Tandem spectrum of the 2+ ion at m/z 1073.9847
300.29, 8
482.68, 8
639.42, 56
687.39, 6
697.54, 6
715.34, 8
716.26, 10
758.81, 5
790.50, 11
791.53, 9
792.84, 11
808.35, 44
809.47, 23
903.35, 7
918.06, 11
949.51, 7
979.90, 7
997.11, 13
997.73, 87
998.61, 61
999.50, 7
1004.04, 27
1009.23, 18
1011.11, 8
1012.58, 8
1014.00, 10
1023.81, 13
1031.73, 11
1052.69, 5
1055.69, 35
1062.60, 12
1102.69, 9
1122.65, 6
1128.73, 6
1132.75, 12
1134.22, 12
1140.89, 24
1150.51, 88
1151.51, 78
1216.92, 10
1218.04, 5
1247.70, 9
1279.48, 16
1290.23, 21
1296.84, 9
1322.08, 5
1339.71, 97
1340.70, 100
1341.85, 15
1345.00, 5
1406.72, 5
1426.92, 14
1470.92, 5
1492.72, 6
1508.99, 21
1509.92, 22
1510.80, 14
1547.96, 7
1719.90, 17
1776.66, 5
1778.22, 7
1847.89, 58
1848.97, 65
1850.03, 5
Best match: LYQSAGGMPGGMPGGFPGGGAPPS
Match confidence: 0.90
PTMs: none
Elemental formula: C94H139N25O29S2
Intensity explained: 65%
Organism: Homo sapiens
Termini: one end was not made by the enzyme
Assigned peaks:
y3	300.29
y8	639.42
y12	997.73
y13	1128.73
y16	1339.71
y17	1470.92
b8	808.35
b12	1150.51
b13	1247.70
b16	1508.99
b19	1719.90
b20	1776.66
b21	1847.89
b8-H2O	790.50
b12-H2O	1132.75
a12	1122.65
b8 13C	809.47
y12 13C	998.61
b12 13C	1151.51
y16 13C	1340.70
b21 13C	1848.97

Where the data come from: Sample species: Homo sapiens. The digestion used trypsin. Precursors were fragmented using CID; instrument: LTQ Orbitrap Velos. Expect fragment mass errors of up to 0.5 m/z.